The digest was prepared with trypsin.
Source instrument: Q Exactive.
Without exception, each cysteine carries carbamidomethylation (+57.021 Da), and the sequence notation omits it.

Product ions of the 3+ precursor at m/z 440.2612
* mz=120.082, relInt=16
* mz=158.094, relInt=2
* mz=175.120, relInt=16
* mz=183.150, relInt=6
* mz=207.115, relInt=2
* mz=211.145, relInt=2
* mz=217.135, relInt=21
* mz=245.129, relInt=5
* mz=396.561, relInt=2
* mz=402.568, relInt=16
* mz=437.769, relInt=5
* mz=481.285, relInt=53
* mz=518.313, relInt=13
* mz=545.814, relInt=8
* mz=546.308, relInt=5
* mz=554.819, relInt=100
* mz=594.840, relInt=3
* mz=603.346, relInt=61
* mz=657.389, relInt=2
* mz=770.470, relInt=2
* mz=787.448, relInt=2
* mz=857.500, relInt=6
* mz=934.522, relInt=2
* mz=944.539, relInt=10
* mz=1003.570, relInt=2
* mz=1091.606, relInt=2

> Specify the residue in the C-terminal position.
Arginine, written R.

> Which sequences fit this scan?
LPFSSLRPVFR (prob. 99%)

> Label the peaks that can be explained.
554.819 = y9^2, 603.346 = y10^2, 481.285 = y8^2, 217.135 = internal PF-CO, 402.568 = y10^3, 175.120 = y1, 120.082 = immonium F, 518.313 = y4, 944.539 = y8-NH3, 545.814 = y9-H2O^2, 857.500 = y7-NH3, 183.150 = a2, 437.769 = y7^2, 546.308 = y9-NH3^2, 245.129 = internal PF, 657.389 = y5-NH3, 1091.606 = y9-NH3, 770.470 = y6-NH3, 211.145 = b2, 158.094 = y1-NH3